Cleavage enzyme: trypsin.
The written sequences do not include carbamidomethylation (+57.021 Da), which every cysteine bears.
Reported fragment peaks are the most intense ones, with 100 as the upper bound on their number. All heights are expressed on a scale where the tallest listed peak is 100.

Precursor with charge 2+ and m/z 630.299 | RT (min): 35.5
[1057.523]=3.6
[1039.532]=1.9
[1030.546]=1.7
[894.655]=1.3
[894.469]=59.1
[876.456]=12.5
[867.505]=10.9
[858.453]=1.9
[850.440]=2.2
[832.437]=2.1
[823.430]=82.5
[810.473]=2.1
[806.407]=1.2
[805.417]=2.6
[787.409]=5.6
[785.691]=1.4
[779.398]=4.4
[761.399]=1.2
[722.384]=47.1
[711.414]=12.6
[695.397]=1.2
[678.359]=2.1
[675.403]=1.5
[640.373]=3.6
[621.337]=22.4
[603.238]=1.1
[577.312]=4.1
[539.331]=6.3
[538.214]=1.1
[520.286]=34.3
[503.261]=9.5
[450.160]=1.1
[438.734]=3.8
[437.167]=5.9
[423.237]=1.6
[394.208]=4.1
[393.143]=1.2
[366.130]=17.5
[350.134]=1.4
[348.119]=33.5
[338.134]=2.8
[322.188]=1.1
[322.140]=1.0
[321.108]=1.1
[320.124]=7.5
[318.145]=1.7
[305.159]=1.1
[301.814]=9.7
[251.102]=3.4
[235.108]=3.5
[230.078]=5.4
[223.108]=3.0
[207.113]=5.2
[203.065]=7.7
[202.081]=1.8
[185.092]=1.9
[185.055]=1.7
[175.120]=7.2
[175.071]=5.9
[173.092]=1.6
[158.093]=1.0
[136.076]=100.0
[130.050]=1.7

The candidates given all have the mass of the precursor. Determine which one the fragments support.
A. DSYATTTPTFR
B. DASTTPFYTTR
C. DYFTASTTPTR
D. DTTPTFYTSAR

A = DSYATTTPTFR.

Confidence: almost certain
Peak annotations:
* 136.076 = immonium Y
* 823.430 = y7
* 894.469 = y8
* 722.384 = y6
* 520.286 = y4
* 348.119 = b3-H2O
* 621.337 = y5
* 366.130 = b3
* 876.456 = y8-H2O
* 503.261 = y4-NH3
* 203.065 = b2
* 175.120 = y1
* 437.167 = b4
* 175.071 = a2
* 207.113 = internal YA-CO
* 438.734 = y8-H2O 2+
* 1057.523 = y9
* 235.108 = internal YA
* 251.102 = internal SY
* 223.108 = internal SY-CO
* 338.134 = a3
* 805.417 = y7-H2O
* 1039.532 = y9-H2O
* 185.055 = b2-H2O
* 423.237 = y3
* 173.092 = internal AT
* 806.407 = y7-NH3
* 322.188 = y2
* 538.214 = b5
* 305.159 = y2-NH3
* 158.093 = y1-NH3
* 322.140 = internal SYA